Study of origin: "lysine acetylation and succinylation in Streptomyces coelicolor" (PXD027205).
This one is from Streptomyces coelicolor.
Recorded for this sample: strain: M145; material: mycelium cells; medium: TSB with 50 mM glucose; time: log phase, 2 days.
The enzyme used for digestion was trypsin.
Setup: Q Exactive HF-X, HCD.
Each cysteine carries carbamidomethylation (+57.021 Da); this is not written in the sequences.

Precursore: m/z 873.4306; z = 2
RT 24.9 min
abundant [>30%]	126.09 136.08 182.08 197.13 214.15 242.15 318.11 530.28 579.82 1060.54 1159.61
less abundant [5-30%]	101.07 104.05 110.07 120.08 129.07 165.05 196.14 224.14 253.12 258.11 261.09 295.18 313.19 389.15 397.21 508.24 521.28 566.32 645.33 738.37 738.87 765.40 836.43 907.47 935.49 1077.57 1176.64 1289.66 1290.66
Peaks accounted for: 101.07 (a1) | 104.05 (Imm-M) | 110.07 (Imm-H) | 126.09 (Imm-K(ac)-NH3) | 129.07 (internal GA) | 136.08 (Imm-Y) | 182.08 (y1) | 214.15 (a2) | 224.14 (b2-H2O) | 242.15 (b2) | 253.12 (y2) | 258.11 (internal EGA) | 261.09 (internal ME) | 295.18 (b3-H2O) | 313.19 (b3) | 318.11 (internal MEG) | 389.15 (internal MEGA) | 397.21 (b4-NH3) | 521.28 (internal NHK[Acetyl]V) | 530.28 (b9-H2O^2) | 579.82 (b10-H2O^2) | 645.33 (b11-H2O^2) | 738.37 (b13-H2O^2) | 738.87 (b13-H2O^2 M+1) | 907.47 (b8) | 1060.54 (b9-NH3) | 1077.57 (b9) | 1159.61 (b10-NH3) | 1176.64 (b10) | 1289.66 (b11-H2O) | 1290.66 (b11-NH3)
ID: QIATEINHK[Acetyl]VMEGAY, 0.99
Elemental formula: C76H120N20O25S; Precursor mass error: +0.7 ppm; Protein: Oligopeptide-binding lipoprotein (SCO5477, O86572); Observed mass: 1744.847 Da